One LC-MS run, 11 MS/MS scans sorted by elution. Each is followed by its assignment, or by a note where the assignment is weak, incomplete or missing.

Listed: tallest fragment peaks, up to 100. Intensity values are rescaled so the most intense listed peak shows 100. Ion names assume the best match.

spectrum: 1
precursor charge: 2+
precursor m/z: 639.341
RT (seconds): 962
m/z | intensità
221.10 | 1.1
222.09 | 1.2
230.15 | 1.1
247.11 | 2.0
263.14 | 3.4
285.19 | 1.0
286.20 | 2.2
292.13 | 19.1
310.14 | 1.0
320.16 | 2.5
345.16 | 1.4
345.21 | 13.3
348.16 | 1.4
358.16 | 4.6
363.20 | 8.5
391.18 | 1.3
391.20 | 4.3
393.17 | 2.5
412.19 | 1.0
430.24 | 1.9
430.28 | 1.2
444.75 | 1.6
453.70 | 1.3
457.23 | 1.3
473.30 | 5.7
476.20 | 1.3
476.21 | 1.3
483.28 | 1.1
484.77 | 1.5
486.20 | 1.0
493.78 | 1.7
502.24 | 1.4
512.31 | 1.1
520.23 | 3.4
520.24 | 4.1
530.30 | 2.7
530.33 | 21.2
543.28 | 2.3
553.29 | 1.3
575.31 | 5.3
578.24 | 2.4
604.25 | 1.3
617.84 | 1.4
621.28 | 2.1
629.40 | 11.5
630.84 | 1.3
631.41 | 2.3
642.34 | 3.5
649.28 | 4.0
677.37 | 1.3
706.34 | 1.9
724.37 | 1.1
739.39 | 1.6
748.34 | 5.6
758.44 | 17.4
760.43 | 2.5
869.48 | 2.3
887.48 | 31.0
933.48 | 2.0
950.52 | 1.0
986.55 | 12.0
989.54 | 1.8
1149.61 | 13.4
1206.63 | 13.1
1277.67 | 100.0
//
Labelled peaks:
  345.21 y3
  473.30 y4
  530.33 y5
  629.40 y6
  758.44 y7
  887.48 y8
  986.55 y9
  493.78 y9++
  1149.61 y10
  575.31 y10++
  1206.63 y11
  292.13 b3
  391.20 b4
  520.24 b5
  649.28 b6
  748.34 b7
  933.48 b9
  230.15 y2-H2O
  512.31 y5-H2O
  869.48 y8-H2O
  484.77 y9-H2O++
  502.24 b5-H2O
  363.20 a4
  1277.67 precursor
  263.14 internal YV
  285.19 internal VGK
  320.16 internal GYV
  457.23 internal VEEV
Rank 1: AGYVEEVGKPTK, 0.99
Mods: none | Monoisotopic mass: 1276.6663 Da | Matched intensity: 82% | Backbone bonds with an ion: 9 of 11 | From protein: Glucose-6-phosphate 1-dehydrogenase (zwf, A0A0H3C940) | Residues: 299-310 | Organism: Caulobacter vibrioides | Residues whose order the peaks leave open: P10-K12

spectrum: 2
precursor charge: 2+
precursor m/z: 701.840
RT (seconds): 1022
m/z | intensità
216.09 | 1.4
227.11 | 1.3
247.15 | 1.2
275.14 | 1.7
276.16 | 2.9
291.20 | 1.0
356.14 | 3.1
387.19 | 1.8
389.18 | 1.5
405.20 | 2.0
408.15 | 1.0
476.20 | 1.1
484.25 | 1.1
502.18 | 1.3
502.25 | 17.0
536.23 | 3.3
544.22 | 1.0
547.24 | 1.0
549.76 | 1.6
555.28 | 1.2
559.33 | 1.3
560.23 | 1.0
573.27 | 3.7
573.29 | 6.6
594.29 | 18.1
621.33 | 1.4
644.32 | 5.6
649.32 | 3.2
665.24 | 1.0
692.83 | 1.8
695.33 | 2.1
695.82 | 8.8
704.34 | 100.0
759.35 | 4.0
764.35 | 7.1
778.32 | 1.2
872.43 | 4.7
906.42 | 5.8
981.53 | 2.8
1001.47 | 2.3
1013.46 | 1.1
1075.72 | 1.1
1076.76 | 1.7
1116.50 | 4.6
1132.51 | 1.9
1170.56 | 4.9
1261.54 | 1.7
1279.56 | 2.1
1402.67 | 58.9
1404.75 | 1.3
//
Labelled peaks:
  559.33 y4
  594.29 y10++
  216.09 b2
  1170.56 y10-NH3
  649.32 y11-H2O++
  692.83 precursor-H2O++
  1402.67 precursor
Rank 1: SQPPMTSDDLRR, 0.60

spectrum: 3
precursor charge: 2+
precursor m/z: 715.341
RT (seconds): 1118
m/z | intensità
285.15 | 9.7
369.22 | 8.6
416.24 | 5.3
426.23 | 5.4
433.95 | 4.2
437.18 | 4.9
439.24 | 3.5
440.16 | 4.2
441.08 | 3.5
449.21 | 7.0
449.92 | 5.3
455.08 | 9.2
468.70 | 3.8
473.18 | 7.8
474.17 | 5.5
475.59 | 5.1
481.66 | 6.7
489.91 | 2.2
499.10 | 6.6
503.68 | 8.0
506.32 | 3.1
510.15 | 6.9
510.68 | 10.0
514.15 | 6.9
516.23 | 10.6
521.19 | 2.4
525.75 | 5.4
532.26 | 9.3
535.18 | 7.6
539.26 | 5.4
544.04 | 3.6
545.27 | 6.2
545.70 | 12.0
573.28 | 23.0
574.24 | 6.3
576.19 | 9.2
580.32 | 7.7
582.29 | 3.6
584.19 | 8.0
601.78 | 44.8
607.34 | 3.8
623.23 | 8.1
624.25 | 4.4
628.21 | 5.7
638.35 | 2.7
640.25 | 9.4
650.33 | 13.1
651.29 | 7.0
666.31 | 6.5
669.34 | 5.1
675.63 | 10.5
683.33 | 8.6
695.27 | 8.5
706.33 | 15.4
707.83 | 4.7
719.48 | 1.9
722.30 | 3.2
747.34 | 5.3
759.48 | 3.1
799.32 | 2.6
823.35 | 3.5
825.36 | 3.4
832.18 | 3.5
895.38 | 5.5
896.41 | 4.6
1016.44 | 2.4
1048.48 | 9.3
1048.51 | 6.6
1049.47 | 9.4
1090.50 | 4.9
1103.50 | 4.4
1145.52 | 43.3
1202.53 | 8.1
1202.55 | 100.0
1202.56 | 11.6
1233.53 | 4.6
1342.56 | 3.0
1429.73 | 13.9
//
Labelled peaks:
  437.18 y3
  722.30 y6
  823.35 y7
  1048.48 y10
  1145.52 y11
  1202.55 y12
  601.78 y12++
  285.15 b3
  535.18 y4-NH3
  516.23 y10-NH3++
  706.33 precursor-H2O++
  426.23 internal PGATV
Rank 1: VQGPPGATVADM(+15.99)DR, 0.90
Mods: oxidation on M12 | Monoisotopic mass: 1428.6667 Da | Matched intensity: 38% | Backbone bonds with an ion: 6 of 13 | From protein: Cation/multidrug efflux pump AcrB (acrB, A0A0H3CCS3) | Residues: 567-580 | Organism: Caulobacter vibrioides | Residues whose order the peaks leave open: V1-Q2, P5-A7, V9-D11, M12-R14

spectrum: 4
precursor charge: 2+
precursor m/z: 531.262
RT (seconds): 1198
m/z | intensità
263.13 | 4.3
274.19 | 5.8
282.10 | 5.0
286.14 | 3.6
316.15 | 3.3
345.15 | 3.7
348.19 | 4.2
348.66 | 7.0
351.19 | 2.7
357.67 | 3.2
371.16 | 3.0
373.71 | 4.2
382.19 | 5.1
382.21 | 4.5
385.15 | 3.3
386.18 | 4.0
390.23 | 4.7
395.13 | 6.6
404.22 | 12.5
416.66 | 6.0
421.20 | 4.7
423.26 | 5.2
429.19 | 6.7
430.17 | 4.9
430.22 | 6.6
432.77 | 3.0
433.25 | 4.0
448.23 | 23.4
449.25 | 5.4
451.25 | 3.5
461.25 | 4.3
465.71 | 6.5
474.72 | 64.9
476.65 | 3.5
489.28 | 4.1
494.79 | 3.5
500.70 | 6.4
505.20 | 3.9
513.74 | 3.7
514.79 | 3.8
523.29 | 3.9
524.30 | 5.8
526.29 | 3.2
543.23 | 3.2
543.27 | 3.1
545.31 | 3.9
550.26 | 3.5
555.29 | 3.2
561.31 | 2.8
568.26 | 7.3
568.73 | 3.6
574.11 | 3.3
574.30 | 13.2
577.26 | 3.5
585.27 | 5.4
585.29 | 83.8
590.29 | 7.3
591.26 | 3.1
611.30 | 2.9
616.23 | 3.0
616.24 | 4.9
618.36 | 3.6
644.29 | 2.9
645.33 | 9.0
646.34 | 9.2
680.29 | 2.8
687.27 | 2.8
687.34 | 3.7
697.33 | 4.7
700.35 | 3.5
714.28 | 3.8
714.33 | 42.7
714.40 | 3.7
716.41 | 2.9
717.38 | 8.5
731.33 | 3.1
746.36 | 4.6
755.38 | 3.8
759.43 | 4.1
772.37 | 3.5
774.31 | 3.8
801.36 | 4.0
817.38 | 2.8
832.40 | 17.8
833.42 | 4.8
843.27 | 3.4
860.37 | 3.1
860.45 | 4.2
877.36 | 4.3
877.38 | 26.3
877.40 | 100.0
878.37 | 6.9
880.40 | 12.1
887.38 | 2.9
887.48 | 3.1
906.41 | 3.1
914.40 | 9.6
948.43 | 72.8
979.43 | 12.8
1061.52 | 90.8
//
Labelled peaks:
  448.23 y3
  585.29 y4
  714.33 y5
  357.67 y5++
  877.40 y6
  948.43 y7
  474.72 y7++
  348.19 b3
  430.22 y3-H2O
  568.26 y4-NH3
  348.66 y5-H2O++
  860.37 y6-NH3
  465.71 y7-H2O++
  1061.52 precursor
  430.17 internal YEH
Rank 1: LAYEHWSR, 0.99
Mods: none | Monoisotopic mass: 1060.5090 Da | Matched intensity: 55% | Backbone bonds with an ion: 5 of 7 | From protein: O-antigen polymerase (CCNA_00164, A0A0H3C5B6) | Residues: 577-584 | Organism: Caulobacter vibrioides | Residues whose order the peaks leave open: W6-R8

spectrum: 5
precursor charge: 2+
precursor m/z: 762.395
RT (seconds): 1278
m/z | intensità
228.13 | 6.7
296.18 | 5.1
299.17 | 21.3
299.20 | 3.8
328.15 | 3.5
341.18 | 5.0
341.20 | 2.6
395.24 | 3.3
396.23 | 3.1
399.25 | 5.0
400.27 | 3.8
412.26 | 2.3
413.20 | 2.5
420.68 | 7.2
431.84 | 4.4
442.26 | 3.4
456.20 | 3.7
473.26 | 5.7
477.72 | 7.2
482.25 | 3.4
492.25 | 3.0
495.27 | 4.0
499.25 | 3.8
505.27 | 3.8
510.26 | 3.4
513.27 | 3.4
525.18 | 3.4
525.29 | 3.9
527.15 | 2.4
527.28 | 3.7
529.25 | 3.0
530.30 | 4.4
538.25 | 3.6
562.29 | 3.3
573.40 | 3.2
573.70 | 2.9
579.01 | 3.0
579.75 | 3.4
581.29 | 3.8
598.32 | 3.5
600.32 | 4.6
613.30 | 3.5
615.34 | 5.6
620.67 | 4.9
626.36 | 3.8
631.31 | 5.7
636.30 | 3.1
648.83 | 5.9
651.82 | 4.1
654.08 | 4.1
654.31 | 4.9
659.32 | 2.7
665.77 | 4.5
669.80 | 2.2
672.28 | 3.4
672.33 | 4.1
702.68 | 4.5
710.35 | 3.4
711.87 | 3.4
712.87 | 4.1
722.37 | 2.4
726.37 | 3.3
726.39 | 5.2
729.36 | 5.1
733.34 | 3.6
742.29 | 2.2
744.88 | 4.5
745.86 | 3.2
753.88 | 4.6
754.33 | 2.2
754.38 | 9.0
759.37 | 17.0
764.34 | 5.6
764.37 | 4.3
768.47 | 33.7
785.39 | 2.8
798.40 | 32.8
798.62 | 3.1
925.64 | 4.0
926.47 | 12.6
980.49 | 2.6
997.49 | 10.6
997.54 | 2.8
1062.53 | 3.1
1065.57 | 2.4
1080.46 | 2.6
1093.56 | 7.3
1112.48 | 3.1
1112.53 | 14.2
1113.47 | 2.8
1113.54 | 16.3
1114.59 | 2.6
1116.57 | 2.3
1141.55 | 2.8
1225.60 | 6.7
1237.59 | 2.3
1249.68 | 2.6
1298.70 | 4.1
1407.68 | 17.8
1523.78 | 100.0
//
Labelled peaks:
  341.20 y3
  513.27 y5
  626.36 y6
  798.40 y8
  926.47 y9
  997.49 y10
  499.25 y10++
  1112.53 y11
  1225.60 y12
  613.30 y12++
  648.83 y13++
  712.87 y14++
  228.13 b2
  299.17 b3
  412.26 b4
  527.28 b5
  598.32 b6
  726.39 b7
  495.27 y5-H2O
  980.49 y10-NH3
  1407.68 y14-NH3
  395.24 b4-NH3
  510.26 b5-NH3
  581.29 b6-NH3
  651.82 b13-H2O++
  753.88 precursor-NH3++
  1523.78 precursor
  1113.54 y11 M+1
Rank 1: VQALDAQGDLTAHGK, 0.99
Mods: none | Monoisotopic mass: 1522.7740 Da | Matched intensity: 49% | Backbone bonds with an ion: 10 of 14 | From protein: ATP-dependent helicase hrpB (CCNA_01243, A0A0H3C8Z1) | Residues: 406-420 | Organism: Caulobacter vibrioides | Residues whose order the peaks leave open: G8-D9, T11-A12, H13-K15

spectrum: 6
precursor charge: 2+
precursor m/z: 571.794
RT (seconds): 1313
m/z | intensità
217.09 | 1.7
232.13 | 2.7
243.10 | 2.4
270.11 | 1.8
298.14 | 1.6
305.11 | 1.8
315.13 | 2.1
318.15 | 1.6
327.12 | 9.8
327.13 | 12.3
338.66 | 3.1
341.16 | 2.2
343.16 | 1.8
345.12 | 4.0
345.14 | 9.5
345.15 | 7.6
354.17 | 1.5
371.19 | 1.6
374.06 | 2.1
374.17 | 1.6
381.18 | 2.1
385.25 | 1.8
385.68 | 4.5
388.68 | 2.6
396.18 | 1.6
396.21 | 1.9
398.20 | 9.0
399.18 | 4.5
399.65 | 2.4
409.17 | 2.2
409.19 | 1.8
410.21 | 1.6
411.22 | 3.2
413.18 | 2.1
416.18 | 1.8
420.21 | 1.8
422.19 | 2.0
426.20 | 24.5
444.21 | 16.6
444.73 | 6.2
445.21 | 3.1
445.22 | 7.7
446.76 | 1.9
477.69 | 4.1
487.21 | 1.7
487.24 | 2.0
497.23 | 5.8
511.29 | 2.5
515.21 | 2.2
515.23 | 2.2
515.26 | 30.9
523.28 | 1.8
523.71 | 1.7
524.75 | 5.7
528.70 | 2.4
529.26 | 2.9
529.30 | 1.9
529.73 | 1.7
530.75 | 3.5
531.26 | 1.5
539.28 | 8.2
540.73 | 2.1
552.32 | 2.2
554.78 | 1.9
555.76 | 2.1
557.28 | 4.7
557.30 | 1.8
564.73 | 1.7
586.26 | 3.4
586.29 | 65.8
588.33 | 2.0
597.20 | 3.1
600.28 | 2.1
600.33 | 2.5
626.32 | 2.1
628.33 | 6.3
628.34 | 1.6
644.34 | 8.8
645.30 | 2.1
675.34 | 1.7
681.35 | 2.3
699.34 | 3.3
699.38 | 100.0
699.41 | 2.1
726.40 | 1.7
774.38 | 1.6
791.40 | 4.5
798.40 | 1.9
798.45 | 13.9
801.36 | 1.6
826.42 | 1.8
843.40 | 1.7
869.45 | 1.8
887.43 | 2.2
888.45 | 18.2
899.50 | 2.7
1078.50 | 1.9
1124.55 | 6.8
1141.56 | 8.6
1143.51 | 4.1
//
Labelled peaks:
  515.26 y5
  586.29 y6
  798.45 y8
  899.50 y9
  345.14 b4
  444.21 b5
  557.30 b6
  628.33 b7
  699.38 b8
  327.13 b4-H2O
  426.20 b5-H2O
  539.28 b6-H2O
  681.35 b8-H2O
  529.30 a6
  270.11 internal PDG
  385.25 internal TVIA
Rank 1: GADTVIAAPDGR, 0.99
Mods: none | Monoisotopic mass: 1141.5728 Da | Matched intensity: 53% | Backbone bonds with an ion: 6 of 11 | From protein: Bifunctional NAD(P)H-hydrate repair enzyme (nnrE, A0A0H3C9N6) | Residues: 396-407 | Organism: Caulobacter vibrioides | Residues whose order the peaks leave open: G1-D3, P9-R12

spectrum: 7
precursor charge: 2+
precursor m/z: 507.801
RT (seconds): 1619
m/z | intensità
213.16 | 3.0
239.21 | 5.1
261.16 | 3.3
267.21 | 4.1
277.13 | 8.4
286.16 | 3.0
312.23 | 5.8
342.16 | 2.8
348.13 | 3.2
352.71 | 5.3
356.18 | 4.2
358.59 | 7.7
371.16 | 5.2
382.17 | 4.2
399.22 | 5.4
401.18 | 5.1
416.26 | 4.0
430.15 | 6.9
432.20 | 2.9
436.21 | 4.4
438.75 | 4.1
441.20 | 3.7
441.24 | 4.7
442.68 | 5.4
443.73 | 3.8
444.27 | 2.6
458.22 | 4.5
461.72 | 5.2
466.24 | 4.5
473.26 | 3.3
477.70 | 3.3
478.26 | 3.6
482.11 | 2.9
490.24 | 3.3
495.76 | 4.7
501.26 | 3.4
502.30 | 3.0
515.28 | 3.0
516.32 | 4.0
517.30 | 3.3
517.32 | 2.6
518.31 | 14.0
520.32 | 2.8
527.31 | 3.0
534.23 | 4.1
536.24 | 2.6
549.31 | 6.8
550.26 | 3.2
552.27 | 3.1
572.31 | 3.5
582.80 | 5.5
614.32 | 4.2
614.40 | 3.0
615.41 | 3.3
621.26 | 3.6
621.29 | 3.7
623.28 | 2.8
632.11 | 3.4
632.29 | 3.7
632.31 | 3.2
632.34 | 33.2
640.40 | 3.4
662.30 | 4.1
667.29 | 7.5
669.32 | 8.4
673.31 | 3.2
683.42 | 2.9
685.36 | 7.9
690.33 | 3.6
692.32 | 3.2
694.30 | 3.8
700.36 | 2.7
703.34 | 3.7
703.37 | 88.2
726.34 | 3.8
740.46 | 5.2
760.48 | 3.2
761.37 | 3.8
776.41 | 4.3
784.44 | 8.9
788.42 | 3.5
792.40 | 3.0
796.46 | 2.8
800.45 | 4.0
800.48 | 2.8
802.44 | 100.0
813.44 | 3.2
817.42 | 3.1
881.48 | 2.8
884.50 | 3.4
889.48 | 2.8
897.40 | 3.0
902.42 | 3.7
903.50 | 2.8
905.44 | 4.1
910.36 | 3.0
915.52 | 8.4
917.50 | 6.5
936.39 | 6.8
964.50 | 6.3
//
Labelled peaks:
  416.26 y4
  517.30 y5
  632.34 y6
  703.37 y7
  802.44 y8
  915.52 y9
  213.16 b2
  312.23 b3
  614.32 y6-H2O
  685.36 y7-H2O
  784.44 y8-H2O
Rank 1: VLVADTAGIR, 0.99
Mods: none | Monoisotopic mass: 1013.5869 Da | Matched intensity: 42% | Backbone bonds with an ion: 6 of 9 | From protein: tRNA modification GTPase MnmE (mnmE, B8GW34) | Residues: 262-271 | Organism: Caulobacter vibrioides | Residues whose order the peaks leave open: A7-R10

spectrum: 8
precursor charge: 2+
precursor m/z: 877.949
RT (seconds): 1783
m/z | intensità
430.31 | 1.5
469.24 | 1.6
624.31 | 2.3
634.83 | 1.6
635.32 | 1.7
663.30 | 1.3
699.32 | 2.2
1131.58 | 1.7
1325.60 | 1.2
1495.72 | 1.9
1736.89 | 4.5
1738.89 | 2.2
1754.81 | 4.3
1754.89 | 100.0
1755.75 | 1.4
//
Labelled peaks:
  430.31 y4
  1131.58 y10
  634.83 y11++
  624.31 b7
  1325.60 b13
  663.30 b13++
  1495.72 b15
  469.24 b6-H2O
  1754.89 precursor
Rank 1: ASVSAAHTDEQIDAVLK, 0.90
Mods: none | Monoisotopic mass: 1753.8846 Da | Matched intensity: 87% | Backbone bonds with an ion: 4 of 16 | From protein: Serine palmitoyltransferase (spt, A0A0H3C7E9) | Residues: 368-384 | Organism: Caulobacter vibrioides | Residues whose order the peaks leave open: A1-A6, T8-D13, A14-V15, L16-K17

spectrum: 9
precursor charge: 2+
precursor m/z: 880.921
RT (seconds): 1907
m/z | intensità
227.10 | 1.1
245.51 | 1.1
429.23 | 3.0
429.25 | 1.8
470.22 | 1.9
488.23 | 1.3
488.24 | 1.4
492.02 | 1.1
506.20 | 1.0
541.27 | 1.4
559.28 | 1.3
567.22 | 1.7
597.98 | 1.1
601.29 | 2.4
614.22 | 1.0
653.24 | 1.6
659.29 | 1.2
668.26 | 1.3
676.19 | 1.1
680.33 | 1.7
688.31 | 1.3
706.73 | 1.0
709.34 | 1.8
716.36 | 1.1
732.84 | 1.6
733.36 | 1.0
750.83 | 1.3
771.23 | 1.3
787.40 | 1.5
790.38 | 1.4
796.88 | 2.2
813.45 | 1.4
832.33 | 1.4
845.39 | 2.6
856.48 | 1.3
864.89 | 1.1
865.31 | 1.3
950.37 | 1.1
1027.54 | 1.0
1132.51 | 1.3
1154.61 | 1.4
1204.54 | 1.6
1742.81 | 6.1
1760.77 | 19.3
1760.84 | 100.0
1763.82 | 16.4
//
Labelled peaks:
  709.34 y7
  732.84 y14++
  796.88 y16++
  845.39 y17++
  790.38 b9
  1760.84 precursor
Rank 1: APGAHGAIDVYSFGADGR, 0.90
Mods: none | Monoisotopic mass: 1759.8278 Da | Matched intensity: 54% | Backbone bonds with an ion: 5 of 17 | From protein: Type II secretion system core protein G (CCNA_00175, A0A0H3C653) | Residues: 119-136 | Organism: Caulobacter vibrioides | Residues whose order the peaks leave open: G3-A4, H5-D9, V10-Y11, S12-R18

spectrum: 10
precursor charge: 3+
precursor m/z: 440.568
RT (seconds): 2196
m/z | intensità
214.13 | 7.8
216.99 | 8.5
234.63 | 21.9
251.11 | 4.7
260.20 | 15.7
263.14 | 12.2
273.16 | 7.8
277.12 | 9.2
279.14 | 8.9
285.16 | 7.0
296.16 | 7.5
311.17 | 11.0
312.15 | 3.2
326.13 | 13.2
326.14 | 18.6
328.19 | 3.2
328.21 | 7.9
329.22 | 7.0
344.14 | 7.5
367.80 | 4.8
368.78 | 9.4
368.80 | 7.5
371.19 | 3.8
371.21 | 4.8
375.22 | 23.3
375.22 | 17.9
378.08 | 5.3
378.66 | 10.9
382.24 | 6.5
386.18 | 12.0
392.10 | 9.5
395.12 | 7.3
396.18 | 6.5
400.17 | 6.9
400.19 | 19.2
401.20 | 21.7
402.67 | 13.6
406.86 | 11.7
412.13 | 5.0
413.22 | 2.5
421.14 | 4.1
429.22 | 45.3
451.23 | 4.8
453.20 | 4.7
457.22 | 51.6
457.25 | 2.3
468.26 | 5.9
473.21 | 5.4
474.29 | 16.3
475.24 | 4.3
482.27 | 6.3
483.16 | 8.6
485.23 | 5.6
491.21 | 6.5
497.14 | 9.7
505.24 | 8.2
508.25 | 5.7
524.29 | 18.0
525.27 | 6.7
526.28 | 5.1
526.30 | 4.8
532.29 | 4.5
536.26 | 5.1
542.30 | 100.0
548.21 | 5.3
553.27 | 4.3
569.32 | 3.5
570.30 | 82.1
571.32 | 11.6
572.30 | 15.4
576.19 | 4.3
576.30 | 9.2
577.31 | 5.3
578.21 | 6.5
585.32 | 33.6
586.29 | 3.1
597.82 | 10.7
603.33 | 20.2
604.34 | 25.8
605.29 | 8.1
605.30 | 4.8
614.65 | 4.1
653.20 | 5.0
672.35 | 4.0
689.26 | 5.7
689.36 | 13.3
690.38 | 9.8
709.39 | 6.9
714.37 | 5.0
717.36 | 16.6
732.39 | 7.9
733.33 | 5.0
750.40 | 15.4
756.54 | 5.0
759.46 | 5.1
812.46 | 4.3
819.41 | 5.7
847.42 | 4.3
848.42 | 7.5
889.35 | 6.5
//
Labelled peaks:
  260.20 y2
  375.22 y3
  474.29 y4
  603.33 y5
  750.40 y6
  214.13 b2
  285.16 b3
  400.19 b4
  457.22 b5
  570.30 b6
  717.36 b7
  585.32 y5-H2O
  732.39 y6-H2O
  553.27 b6-NH3
  429.22 a5
  542.30 a6
  328.19 internal VDL
  491.21 internal FEVD
Rank 1: GRADGLFEVDLK, 0.99
Mods: none | Monoisotopic mass: 1318.6881 Da | Matched intensity: 42% | Backbone bonds with an ion: 9 of 11 | From protein: Protein-export protein SecB (secB, B8GW20) | Residues: 61-72 | Organism: Caulobacter vibrioides | Residues whose order the peaks leave open: G1-R2, L11-K12

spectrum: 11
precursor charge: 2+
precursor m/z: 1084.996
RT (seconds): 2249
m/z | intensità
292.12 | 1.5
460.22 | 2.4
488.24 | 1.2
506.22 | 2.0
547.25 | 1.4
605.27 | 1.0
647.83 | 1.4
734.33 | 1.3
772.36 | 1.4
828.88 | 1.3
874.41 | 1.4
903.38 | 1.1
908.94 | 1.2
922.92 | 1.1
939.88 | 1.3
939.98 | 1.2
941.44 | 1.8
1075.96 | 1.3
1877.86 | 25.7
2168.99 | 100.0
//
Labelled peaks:
  506.22 y4
  734.33 y6
  1877.86 y18
  292.12 b2
  460.22 b4
  547.25 b5
  772.36 b8
  2168.99 precursor
Rank 1: YQPASGPATVC(+57.02)GVFVETDDR, 0.90
Mods: carbamidomethylation on C11 | Monoisotopic mass: 2167.9844 Da | Matched intensity: 90% | Backbone bonds with an ion: 6 of 19 | From protein: Metallophosphatase domain protein (CCNA_03353, A0A0H3CEN8) | Residues: 235-254 | Organism: Caulobacter vibrioides | Residues whose order the peaks leave open: Y1-Q2, P3-A4, G6-A8, T9-F14, V15-E16, T17-R20

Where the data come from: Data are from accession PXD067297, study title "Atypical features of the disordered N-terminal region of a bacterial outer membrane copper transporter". The biological material was derived from Caulobacter vibrioides NA1000. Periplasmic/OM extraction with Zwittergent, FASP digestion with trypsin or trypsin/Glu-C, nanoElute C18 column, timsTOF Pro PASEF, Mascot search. Sample conditions: strain: NA1000; medium: PYE. Proteins were proteolysed with trypsin. Mass spectrometer used: timsTOF Pro.